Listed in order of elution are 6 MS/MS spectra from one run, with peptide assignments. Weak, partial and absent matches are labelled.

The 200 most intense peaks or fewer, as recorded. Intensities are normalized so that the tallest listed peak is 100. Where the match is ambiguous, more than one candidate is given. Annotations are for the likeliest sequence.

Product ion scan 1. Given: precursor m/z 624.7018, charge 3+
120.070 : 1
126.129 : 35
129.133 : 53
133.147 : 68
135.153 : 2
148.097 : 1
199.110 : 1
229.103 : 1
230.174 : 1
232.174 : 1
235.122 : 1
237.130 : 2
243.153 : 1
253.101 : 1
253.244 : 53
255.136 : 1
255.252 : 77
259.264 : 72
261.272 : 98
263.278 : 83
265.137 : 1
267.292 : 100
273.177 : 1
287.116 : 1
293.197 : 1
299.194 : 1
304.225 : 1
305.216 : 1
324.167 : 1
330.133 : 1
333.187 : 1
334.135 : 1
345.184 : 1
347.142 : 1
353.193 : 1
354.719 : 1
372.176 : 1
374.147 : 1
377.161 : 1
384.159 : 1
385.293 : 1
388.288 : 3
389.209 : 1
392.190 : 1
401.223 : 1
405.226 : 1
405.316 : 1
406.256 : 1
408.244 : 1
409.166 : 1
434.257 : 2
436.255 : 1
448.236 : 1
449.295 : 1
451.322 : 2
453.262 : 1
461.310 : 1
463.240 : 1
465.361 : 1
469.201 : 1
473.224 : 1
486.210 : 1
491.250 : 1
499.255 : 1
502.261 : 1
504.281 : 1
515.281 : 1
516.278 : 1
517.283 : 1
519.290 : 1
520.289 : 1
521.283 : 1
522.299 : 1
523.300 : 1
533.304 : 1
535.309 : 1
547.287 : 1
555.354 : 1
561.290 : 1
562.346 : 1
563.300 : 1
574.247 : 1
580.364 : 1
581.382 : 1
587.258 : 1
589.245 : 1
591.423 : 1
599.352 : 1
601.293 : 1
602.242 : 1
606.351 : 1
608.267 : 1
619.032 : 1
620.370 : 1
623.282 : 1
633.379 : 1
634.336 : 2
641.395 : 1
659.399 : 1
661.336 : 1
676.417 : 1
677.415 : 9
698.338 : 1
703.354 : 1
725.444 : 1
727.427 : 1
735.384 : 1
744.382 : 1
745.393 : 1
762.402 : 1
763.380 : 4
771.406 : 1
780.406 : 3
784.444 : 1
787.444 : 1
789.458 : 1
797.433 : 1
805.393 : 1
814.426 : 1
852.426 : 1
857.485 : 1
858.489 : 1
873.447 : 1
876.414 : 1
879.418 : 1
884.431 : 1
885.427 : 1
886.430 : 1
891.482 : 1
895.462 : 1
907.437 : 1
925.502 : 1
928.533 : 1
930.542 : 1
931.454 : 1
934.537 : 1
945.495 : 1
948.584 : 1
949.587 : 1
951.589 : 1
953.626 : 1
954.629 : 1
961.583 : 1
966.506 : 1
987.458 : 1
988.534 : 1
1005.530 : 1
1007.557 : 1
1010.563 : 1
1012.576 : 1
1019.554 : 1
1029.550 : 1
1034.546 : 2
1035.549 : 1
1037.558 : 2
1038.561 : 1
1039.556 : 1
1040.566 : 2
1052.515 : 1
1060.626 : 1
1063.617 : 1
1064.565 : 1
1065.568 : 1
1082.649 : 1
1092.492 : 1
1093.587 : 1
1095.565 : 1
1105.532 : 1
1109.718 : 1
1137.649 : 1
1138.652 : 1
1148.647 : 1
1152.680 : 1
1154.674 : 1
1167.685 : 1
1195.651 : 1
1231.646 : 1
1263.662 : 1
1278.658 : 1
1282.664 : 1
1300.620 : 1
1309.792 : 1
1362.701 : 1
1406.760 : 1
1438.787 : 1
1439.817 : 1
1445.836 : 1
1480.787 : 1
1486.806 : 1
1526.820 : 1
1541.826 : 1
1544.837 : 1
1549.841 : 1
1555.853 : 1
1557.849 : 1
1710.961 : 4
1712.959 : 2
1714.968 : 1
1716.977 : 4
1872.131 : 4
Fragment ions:
451.322,y(1)
580.364,y(2)
677.415,y(3)
1109.718,y(4)
1309.792,y(6)
434.257,b(1)
563.300,b(2)
634.336,b(3)
763.380,b(4)
659.399,y(3)-H2O
535.309,a(2)
735.384,a(4)
619.032,parent-NH3^3
305.216,tag ion
126.129,reporter ion
129.133,reporter ion
133.147,reporter ion
135.153,reporter ion
Shortlist:
* [+304.2071]-EEAEK[+304.2071]PEK[+304.2071], 90%
Chemical formula: C64[13C]21H141N13[15N]6O26
Backbone bonds with an ion: 7 of 7
Stretches of unproven order: none

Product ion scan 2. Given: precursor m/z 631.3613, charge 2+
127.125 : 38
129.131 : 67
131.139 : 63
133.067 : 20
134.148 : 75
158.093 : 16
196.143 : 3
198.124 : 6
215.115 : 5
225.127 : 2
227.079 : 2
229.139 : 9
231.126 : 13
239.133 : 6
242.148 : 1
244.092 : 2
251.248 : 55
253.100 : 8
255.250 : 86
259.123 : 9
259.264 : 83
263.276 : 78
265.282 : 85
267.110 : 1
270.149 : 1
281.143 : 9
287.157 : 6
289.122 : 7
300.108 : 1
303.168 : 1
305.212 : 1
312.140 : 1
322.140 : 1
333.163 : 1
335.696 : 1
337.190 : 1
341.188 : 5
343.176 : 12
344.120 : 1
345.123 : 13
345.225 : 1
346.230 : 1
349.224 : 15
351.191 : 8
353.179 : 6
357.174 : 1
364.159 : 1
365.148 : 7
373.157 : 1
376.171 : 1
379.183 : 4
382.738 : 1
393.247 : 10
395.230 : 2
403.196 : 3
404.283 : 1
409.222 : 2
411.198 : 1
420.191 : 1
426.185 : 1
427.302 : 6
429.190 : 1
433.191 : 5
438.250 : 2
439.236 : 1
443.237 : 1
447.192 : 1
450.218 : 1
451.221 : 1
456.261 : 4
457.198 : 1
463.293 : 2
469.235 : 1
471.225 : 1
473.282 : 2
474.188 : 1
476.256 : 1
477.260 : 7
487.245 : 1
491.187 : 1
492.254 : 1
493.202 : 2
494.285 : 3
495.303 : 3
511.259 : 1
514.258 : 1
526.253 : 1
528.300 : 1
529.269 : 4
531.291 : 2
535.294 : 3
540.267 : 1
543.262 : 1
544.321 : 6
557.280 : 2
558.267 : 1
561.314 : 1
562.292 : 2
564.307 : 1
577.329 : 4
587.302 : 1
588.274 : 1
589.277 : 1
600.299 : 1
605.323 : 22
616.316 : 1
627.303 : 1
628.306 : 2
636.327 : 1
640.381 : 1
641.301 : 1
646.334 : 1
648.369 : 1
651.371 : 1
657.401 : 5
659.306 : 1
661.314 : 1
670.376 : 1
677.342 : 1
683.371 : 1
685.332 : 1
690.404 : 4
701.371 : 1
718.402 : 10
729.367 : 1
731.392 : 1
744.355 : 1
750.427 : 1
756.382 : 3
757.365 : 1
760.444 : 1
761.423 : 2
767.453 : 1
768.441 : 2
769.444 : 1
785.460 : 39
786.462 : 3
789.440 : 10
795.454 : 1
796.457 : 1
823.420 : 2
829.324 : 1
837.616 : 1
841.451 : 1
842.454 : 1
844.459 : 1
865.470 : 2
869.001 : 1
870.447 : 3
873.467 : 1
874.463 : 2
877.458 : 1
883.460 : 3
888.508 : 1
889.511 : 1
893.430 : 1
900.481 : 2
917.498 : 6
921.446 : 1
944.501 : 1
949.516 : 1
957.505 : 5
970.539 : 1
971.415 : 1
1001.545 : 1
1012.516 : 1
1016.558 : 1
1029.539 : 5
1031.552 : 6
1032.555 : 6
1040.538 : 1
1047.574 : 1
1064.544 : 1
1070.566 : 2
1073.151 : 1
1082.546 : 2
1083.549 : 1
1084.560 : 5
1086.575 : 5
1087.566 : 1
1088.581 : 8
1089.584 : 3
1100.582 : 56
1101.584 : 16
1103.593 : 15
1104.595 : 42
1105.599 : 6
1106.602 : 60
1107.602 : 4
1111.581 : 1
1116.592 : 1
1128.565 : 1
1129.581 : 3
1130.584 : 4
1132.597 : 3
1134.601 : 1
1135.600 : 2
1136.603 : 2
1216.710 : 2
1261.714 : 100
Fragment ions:
345.225,y(3)
473.282,y(4)
544.321,y(5)
657.401,y(6)
785.460,y(7)
900.481,y(8)
477.260,b(2)
605.323,b(3)
718.402,b(4)
789.440,b(5)
917.498,b(6)
158.093,y(1)-NH3
215.115,y(2)-NH3
640.381,y(6)-NH3
768.441,y(7)-NH3
883.460,y(8)-NH3
701.371,b(4)-NH3
1070.566,b(8)-NH3
577.329,a(3)
690.404,a(4)
1261.714,parent
305.212,tag ion
127.125,reporter ion
129.131,reporter ion
131.139,reporter ion
134.148,reporter ion
346.230,y(3) M+1
769.444,y(7)-NH3 M+1
786.462,y(7) M+1
Shortlist:
* [+304.2071]-GDQIAQLGR, 90%
Chemical formula: C47[13C]7H93N15[15N]2O17
Backbone bonds with an ion: 6 of 8
Stretches of unproven order: L7-R9

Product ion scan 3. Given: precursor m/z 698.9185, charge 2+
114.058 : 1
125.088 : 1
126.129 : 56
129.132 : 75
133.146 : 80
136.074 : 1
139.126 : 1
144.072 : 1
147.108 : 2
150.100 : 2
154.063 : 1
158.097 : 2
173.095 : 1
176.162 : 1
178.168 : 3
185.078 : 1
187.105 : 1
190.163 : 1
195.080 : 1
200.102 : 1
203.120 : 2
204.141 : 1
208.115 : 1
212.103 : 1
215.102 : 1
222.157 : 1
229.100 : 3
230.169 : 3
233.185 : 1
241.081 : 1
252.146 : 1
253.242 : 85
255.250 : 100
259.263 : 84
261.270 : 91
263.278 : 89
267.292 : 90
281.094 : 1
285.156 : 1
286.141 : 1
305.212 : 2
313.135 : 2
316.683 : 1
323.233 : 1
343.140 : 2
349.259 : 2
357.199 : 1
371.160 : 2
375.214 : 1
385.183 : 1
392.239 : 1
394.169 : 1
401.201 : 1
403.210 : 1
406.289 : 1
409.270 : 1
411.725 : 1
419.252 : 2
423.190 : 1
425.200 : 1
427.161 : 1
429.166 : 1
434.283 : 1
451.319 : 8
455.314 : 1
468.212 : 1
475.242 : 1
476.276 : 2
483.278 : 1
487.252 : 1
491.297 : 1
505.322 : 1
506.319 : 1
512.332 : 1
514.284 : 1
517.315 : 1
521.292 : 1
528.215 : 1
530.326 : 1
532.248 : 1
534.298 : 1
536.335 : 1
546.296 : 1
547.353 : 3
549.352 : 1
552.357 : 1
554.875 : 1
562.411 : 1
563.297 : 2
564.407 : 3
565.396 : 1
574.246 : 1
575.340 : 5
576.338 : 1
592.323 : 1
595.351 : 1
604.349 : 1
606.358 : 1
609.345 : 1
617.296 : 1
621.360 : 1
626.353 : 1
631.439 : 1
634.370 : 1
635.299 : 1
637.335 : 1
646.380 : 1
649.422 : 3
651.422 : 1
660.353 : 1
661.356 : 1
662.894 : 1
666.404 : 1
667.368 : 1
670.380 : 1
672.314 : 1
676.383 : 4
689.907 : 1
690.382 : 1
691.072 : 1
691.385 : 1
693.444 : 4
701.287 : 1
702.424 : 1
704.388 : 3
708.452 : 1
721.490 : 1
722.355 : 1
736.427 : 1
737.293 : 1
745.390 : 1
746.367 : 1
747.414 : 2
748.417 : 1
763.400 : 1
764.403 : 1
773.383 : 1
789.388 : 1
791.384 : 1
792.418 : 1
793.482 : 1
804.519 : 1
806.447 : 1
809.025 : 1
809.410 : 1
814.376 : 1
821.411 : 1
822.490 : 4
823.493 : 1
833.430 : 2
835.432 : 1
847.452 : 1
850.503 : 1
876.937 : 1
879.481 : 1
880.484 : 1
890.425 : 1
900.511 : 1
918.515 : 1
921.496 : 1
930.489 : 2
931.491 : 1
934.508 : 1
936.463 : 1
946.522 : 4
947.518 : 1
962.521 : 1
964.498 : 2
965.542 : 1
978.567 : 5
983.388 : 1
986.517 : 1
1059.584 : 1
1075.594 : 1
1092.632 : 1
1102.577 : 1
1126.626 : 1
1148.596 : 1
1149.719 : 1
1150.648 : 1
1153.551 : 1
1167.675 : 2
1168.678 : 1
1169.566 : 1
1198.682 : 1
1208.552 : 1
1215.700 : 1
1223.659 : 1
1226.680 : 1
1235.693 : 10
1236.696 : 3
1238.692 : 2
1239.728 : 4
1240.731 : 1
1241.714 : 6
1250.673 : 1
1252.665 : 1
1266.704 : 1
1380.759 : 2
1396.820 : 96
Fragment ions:
451.319,y(1)
564.407,y(2)
693.444,y(3)
822.490,y(4)
978.567,y(6)
419.252,b(1)
476.276,b(2)
575.340,b(3)
704.388,b(4)
833.430,b(5)
946.522,b(6)
547.353,a(3)
918.515,a(6)
689.907,parent-H2O^2
1396.820,parent
305.212,tag ion
126.129,reporter ion
129.132,reporter ion
133.146,reporter ion
576.338,b(3) M+1
823.493,y(4) M+1
947.518,b(6) M+1
Shortlist:
* [+304.2071]-NGVEEIK[+304.2071], 90%
Chemical formula: C49[13C]14H107N11[15N]4O19
Backbone bonds with an ion: 6 of 6
Stretches of unproven order: none

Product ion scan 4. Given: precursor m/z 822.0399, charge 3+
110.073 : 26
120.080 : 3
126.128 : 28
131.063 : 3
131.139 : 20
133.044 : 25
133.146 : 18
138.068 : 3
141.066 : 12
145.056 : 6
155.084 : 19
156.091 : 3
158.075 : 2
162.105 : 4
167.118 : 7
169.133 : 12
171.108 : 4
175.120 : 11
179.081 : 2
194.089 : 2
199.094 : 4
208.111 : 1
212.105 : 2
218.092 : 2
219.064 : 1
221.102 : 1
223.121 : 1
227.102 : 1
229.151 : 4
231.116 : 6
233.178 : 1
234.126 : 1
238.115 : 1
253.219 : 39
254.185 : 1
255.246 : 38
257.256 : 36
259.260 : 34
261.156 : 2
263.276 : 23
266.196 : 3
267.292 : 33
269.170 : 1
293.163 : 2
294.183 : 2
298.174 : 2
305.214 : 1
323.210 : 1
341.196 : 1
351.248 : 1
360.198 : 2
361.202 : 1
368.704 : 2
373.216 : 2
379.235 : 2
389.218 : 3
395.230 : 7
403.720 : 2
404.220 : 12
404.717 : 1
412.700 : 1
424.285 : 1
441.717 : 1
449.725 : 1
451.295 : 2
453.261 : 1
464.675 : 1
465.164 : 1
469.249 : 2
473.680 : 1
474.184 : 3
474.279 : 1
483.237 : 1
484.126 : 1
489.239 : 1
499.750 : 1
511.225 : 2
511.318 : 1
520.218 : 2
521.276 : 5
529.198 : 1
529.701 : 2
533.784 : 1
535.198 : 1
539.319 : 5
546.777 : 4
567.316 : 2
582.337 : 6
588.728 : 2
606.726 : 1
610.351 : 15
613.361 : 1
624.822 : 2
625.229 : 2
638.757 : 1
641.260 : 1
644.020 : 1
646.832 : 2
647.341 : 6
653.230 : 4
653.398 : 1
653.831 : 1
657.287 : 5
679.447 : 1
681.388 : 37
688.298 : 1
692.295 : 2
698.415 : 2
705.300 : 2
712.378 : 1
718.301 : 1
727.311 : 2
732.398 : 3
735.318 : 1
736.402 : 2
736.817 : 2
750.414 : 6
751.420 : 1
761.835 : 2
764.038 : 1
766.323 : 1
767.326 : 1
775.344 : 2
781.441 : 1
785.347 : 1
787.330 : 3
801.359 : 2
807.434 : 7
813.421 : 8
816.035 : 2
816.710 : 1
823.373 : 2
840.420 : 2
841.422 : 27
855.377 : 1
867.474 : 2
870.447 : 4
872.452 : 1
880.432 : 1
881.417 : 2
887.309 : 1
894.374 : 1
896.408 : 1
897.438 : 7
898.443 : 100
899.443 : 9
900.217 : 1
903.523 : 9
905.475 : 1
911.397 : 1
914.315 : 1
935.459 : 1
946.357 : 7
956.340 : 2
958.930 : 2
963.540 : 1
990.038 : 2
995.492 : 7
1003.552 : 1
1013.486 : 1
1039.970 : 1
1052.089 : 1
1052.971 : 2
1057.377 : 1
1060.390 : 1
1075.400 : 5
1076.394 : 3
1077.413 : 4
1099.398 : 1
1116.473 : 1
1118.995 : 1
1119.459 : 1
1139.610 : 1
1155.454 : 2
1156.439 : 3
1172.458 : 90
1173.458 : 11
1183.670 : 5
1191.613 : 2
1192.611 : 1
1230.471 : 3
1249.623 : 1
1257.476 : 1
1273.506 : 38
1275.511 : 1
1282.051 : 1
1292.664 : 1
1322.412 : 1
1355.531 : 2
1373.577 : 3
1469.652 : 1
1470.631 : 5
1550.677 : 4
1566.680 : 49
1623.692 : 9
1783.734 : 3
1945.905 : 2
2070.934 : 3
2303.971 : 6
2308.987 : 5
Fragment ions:
175.120,y(1)
360.198,y(3)
657.287,y(5)
946.357,y(7)
473.680,y(7)^2
1075.400,y(8)
1172.458,y(9)
1273.506,y(10)
735.318,y(12)^2
1566.680,y(13)
1623.692,y(14)
1783.734,y(15)
539.319,b(2)
610.351,b(3)
681.388,b(4)
841.422,b(5)
898.443,b(6)
995.492,b(7)
1191.613,b(9)
1292.664,b(10)
1052.971,b(16)^2
464.675,y(7)-H2O^2
465.164,y(7)-NH3^2
529.198,y(8)-H2O^2
529.701,y(8)-NH3^2
1355.531,y(11)-NH3
880.432,b(6)-H2O
424.285,a(1)
511.318,a(2)
653.398,a(4)
813.421,a(5)
870.447,a(6)
816.035,parent-H2O^3
227.102,internal PE
294.183,internal PPV
298.174,internal PVT
395.230,internal PPVT
110.073,immonium H
120.080,immonium F
133.044,immonium C(cam)
305.214,tag ion
126.128,reporter ion
131.139,reporter ion
133.146,reporter ion
899.443,b(6) M+1
1076.394,y(8) M+1
1173.458,y(9) M+1
1192.611,b(9) M+1
Shortlist:
* [+304.2071]-FSAAC[+57.0215]GPPVTPEC[+57.0215]EHC[+57.0215]GQR, 99%
Chemical formula: C96[13C]7H159N29[15N]2O33S3
Backbone bonds with an ion: 13 of 18
Stretches of unproven order: F1-S2, P8-V9, C13-E14, H15-C16, G17-Q18

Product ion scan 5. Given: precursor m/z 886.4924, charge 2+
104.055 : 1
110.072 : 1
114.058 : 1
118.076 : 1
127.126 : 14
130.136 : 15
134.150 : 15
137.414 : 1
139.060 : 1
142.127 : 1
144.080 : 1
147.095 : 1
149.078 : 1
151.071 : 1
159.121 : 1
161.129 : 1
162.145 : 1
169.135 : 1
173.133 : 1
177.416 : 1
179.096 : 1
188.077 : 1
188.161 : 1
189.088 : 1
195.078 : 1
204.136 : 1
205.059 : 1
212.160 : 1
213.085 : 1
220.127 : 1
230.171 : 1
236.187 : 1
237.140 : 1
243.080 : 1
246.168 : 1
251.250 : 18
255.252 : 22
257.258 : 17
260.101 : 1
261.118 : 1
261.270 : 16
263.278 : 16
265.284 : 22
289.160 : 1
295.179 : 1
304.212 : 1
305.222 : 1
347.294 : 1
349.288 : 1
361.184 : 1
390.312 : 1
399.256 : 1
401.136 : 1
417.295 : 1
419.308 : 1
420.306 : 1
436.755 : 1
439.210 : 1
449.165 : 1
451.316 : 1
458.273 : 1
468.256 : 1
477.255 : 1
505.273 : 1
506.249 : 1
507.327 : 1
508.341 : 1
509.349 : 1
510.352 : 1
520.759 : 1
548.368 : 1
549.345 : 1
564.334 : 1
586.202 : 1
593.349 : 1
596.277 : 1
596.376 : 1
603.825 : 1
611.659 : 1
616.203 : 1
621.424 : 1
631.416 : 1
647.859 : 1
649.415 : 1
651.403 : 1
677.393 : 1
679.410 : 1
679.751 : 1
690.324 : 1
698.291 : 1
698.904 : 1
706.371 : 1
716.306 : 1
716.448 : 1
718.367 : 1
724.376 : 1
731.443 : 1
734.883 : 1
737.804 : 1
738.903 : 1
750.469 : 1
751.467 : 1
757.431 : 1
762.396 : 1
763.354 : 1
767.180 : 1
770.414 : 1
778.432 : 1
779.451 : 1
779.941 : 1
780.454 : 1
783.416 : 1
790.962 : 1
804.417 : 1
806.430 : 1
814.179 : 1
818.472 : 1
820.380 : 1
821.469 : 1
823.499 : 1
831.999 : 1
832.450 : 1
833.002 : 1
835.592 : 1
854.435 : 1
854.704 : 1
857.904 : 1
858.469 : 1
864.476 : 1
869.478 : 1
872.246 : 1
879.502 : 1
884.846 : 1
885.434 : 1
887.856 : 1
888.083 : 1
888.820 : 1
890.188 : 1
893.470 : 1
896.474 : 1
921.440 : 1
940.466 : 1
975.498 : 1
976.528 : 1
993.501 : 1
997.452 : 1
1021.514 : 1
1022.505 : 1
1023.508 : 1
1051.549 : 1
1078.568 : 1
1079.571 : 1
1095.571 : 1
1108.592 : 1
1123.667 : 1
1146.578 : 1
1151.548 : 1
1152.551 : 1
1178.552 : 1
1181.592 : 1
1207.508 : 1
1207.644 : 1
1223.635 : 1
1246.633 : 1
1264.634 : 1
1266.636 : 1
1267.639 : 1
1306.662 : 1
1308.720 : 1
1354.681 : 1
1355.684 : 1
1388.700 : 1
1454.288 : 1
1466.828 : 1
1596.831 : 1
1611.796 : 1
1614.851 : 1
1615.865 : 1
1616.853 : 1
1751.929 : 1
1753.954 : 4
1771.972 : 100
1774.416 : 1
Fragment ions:
451.316,y(1)
508.341,y(2)
621.424,y(3)
750.469,y(4)
879.502,y(5)
1095.571,y(7)
1223.635,y(8)
1354.681,y(9)
549.345,b(2)
677.393,b(3)
778.432,b(4)
893.470,b(5)
1022.505,b(6)
1151.548,b(7)
1264.634,b(8)
976.528,y(6)-H2O
1078.568,y(7)-NH3
1246.633,b(8)-H2O
649.415,a(3)
1771.972,parent
104.055,immonium M
127.126,reporter ion
130.136,reporter ion
134.150,reporter ion
509.349,y(2) M+1
751.467,y(4) M+1
1023.508,b(6) M+1
1079.571,y(7)-NH3 M+1
1152.551,b(7) M+1
1355.684,y(9) M+1
Shortlist:
* [+304.2071]-IMQTDEEIGK[+304.2071], 60%

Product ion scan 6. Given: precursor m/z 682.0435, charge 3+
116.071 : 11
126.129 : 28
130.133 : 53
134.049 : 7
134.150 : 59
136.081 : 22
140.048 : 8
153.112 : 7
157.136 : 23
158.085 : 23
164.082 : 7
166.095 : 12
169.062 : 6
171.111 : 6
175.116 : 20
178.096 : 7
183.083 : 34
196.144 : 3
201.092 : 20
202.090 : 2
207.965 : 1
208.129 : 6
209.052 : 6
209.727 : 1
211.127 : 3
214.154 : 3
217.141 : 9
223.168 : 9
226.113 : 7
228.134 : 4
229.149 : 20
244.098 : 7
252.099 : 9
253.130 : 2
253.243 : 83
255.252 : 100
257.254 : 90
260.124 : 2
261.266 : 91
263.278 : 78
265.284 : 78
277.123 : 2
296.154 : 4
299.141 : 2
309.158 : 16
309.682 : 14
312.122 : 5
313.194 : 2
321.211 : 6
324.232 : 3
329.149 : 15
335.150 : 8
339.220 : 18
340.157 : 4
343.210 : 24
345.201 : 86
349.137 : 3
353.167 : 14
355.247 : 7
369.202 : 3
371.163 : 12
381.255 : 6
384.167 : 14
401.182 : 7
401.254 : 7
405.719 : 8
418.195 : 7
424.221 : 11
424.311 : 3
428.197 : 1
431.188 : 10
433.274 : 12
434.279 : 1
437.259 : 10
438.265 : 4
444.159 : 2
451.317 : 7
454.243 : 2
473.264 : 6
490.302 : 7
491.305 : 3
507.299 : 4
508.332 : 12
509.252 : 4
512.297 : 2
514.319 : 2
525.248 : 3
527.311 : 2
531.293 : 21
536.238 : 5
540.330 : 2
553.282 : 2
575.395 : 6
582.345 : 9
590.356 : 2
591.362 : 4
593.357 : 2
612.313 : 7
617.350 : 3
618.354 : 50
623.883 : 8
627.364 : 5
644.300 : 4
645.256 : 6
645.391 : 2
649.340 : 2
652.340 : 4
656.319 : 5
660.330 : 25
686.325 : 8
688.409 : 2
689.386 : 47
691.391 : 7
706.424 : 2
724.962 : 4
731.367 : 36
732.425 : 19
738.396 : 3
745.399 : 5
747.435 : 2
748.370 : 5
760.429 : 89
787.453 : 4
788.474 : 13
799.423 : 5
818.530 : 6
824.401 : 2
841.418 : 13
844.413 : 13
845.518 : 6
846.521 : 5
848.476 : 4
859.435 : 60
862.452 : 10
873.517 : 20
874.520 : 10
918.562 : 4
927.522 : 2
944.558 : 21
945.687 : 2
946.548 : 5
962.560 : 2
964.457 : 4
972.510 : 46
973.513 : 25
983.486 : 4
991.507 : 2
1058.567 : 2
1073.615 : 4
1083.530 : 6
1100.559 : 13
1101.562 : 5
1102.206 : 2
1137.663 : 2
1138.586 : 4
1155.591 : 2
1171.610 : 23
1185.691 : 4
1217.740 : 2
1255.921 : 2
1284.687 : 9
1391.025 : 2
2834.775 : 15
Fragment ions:
175.116,y(1)
531.293,y(4)
660.330,y(5)
731.367,y(6)
859.435,y(7)
972.510,y(8)
1100.559,y(9)
1171.610,y(10)
1284.687,y(11)
433.274,b(1)
490.302,b(2)
618.354,b(3)
689.386,b(4)
760.429,b(5)
873.517,b(6)
944.558,b(7)
1185.691,b(9)
401.182,y(3)-NH3
201.092,y(3)-NH3^2
841.418,y(7)-H2O
1083.530,y(9)-NH3
473.264,b(2)-NH3
927.522,b(7)-NH3
590.356,a(3)
845.518,a(6)
329.149,internal QAE
126.129,reporter ion
130.133,reporter ion
134.150,reporter ion
434.279,b(1) M+1
491.305,b(2) M+1
846.521,a(6) M+1
874.520,b(6) M+1
973.513,y(8) M+1
1101.562,y(9) M+1
Shortlist:
* [+304.2071]-QGQAALAQLQAELNER, 99%
Chemical formula: C80[13C]7H147N25[15N]2O29
Backbone bonds with an ion: 13 of 15
Stretches of unproven order: L13-E15

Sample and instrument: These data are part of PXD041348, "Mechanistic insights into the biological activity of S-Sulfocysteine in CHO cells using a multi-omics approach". Taxon: Cricetulus griseus. Recorded for this sample: run type: fraction series; strain: CHO-K1 GS; material: cells; extract: tryptic peptides, high pH reversed-phase fraction; fraction: fraction 2. The enzyme used for digestion was trypsin. MS used: timsTOF Pro.